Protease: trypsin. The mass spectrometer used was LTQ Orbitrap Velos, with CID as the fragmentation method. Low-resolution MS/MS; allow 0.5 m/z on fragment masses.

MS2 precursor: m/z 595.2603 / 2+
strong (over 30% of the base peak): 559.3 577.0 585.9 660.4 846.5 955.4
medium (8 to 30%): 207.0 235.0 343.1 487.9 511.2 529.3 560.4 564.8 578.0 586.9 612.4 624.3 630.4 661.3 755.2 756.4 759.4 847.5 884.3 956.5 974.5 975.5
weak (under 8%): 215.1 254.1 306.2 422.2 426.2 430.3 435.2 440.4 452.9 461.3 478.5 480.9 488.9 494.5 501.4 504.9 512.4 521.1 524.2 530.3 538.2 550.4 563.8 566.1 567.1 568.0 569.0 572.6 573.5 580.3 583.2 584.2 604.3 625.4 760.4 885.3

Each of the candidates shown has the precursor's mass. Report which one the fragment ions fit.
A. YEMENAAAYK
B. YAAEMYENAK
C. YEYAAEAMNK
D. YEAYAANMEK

B fits best.

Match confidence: probable
Annotated peaks: y5 624.3; y6 755.2; y7 884.3; y8 955.4; b2 235.0; b3 306.2; b4 435.2; a2 207.0; precursor-H2O++ 585.9; y5 iso1 625.4; y6 iso1 756.4; y7 iso1 885.3; y8 iso1 956.5